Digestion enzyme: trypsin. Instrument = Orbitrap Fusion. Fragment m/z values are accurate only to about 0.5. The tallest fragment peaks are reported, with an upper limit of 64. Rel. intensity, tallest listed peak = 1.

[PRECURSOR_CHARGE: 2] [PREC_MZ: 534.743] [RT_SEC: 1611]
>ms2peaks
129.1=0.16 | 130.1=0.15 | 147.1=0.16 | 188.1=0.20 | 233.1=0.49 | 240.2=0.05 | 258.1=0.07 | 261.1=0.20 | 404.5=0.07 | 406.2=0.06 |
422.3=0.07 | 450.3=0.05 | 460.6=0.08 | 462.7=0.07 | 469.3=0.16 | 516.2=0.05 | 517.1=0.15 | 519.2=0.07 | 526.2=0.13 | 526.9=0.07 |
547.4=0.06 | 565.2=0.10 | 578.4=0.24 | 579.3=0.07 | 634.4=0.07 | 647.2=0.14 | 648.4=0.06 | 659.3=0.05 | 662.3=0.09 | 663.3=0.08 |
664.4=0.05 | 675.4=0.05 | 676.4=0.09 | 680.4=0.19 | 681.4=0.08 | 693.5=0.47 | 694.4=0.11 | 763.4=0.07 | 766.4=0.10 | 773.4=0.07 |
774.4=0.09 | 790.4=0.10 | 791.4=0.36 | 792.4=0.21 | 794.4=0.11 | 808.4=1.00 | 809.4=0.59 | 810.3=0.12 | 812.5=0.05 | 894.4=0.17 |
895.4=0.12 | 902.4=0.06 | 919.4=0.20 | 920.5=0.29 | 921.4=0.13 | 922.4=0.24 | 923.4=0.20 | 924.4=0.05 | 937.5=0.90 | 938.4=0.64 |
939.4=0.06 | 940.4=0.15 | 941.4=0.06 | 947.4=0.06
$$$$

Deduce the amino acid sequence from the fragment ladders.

The neutral mass calculated from the precursor m/z 534.743 and charge 2+ is 1067.471 Da.

Series: y; read from: C-terminus; start: water plus a proton (19.018):
y1 147.1: +128.1 = K/Q
y3 422.3: +275.2 = a gap consistent with C(+57.02) + D, or F + K/Q, or K/Q + M(+15.99)
y4 578.4: +156.1 = R
y5 693.5: +115.1 = D
y6 808.4: +114.9 = D
y7 937.5: +129.1 = E
Delta mass, final y ion to intact peptide (MH+): 131.0 = M

b series read N-terminus first; origin at a proton (1.007):
b2 261.1: +260.1 = a gap consistent with E + M, or F + L/I, or L/I + M(+15.99), or P + Y
b ion 647.2: +386.1 = an unassigned stretch
b ion 794.4: +147.2 = F
b ion 922.4: +128.0 = K/Q
From the final b ion to the full peptide (MH+, water subtracted): 128.1 = K/Q

Peptide match MEDDRFQK; calc. mass 1067.471 Da. The ladders do not distinguish K from Q.

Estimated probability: 0.99
Peak labels:
  129.1 y1-H2O
  147.1 y1
  233.1 a2
  261.1 b2
  422.3 y3
  469.3 y7++
  578.4 y4
  579.3 y4 13C
  647.2 b5
  648.4 b5 13C
  675.4 y5-H2O
  676.4 y5-NH3
  693.5 y5
  694.4 y5 13C
  790.4 y6-H2O
  791.4 y6-NH3
  792.4 y6-NH3 13C
  794.4 b6
  808.4 y6
  809.4 y6 13C
  894.4 a7
  919.4 y7-H2O
  922.4 b7
  937.5 y7
  938.4 y7 13C